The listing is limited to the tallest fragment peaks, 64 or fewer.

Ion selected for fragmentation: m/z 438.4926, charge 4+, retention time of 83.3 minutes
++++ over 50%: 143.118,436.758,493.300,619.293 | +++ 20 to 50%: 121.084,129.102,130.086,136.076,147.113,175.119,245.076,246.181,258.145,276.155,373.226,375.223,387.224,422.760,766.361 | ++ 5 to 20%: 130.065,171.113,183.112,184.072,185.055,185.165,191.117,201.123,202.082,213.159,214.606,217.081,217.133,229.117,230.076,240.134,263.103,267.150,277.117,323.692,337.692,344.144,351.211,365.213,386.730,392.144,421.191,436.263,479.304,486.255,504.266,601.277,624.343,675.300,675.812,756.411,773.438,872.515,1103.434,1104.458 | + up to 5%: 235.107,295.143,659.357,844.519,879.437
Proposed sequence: RRPYTVVLFDEVEK
Estimated confidence: 99%
Other contenders: none in contention
PTMs: none
Formula: C80H127N21O23
Error: -0.0 ppm
Share of listed intensity explained: 63%
Cleavages seen: 9 of 13
Measured neutral mass: 1749.941 Da
Order taken from the database: R1-T5
What each peak is: {"147.113": "y1", "276.155": "y2", "375.223": "y3", "504.266": "y4", "619.293": "y5", "766.361": "y6", "879.437": "y7", "337.692": "b5++", "773.438": "b6", "387.224": "b6++", "872.515": "b7", "436.758": "b7++", "493.300": "b8++", "624.343": "b10++", "129.102": "y1-H2O", "130.086": "y1-NH3", "258.145": "y2-H2O", "486.255": "y4-H2O", "601.277": "y5-H2O", "756.411": "b6-NH3", "844.519": "a7", "183.112": "int. TV-H2O", "185.165": "int. VL-CO", "201.123": "int. TV", "213.159": "int. VL", "217.081": "int. DE-CO", "229.117": "int. EV", "235.107": "int. FD-CO", "245.076": "int. DE", "263.103": "int. FD", "344.144": "int. DEV", "392.144": "int. FDE", "136.076": "imm Y"}

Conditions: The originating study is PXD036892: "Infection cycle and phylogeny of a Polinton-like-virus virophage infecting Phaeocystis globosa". The sample: method: Q Exactive HF. The proteins were cleaved with trypsin. Method used for fragmentation: HCD.